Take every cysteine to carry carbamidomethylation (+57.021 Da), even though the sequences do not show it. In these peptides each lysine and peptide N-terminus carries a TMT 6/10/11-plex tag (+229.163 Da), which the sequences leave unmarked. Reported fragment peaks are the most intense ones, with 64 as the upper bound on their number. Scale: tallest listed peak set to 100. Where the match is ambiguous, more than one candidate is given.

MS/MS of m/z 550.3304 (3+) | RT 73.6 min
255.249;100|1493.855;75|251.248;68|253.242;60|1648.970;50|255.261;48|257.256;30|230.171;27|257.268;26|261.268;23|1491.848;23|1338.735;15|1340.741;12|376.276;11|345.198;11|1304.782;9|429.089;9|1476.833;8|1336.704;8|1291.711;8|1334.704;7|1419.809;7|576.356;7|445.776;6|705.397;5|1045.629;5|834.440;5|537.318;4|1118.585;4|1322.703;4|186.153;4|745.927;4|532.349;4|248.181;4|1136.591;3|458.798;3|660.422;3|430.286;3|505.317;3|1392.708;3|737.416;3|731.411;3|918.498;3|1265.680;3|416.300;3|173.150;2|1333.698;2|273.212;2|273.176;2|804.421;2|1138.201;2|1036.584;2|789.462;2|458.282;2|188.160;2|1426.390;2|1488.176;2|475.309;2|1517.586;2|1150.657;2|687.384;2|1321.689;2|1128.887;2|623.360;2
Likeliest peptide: DIKEEAEK, 0.90
Chemical formula: C64[13C]12H128N13[15N]3O23
Theoretical neutral mass: 1647.9652 Da
Share of listed intensity explained: 18%
Bonds covered: 7 of 7
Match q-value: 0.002
Species: Cyprinodon variegatus
Observed mass: 1647.969 Da
Marked peaks:
mz,ion
230.171,cleaved tag
345.198,b1
376.276,y1
430.286,a2
458.282,b2
505.317,y2
537.318,b5 2+
576.356,y3
687.384,y4-H2O
705.397,y4
834.440,y5
1304.782,y7
1648.970,p

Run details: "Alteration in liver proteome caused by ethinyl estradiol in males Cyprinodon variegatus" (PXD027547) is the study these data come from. The sample was sourced from Cyprinodon variegatus. Sample details: run type: fraction series; material: liver; sex: male; TMT mix: 5 ethinyl estradiol 100 ng/L pools and 5 solvent control (DMSO) pools; time: 7 days exposure. Digestion protease: trypsin. Spectrometer: LTQ Orbitrap Elite.